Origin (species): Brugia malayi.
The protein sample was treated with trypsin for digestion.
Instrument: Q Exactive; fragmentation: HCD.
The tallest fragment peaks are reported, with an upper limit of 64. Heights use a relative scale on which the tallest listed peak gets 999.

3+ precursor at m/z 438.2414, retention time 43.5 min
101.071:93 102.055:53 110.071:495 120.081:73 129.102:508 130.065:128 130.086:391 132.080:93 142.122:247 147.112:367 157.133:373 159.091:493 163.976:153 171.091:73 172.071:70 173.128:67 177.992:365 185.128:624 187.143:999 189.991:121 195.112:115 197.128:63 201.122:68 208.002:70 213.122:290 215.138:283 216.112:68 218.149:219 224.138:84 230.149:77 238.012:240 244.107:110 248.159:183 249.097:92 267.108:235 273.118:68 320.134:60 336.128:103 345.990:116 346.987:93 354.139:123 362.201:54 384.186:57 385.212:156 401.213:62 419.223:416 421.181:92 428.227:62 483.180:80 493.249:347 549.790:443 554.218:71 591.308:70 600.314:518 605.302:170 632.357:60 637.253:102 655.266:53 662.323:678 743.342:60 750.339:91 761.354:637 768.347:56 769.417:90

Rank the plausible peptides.
ITISEHEATIAK
Reliability: 99%

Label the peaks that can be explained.
y1 (147.112), y2 (218.149), y6 (632.357), y7 (769.417), y7^2+ (385.212), y9^2+ (493.249), y10^2+ (549.790), y11^2+ (600.314), b2 (215.138), y1-H2O (129.102), y1-NH3 (130.086), y2-NH3 (201.122), y11-H2O^2+ (591.308), b2-H2O (197.128), a2 (187.143), internal SEH-H2O (336.128), internal SEH (354.139), internal SEHE (483.180), imm E (102.055), imm H (110.071)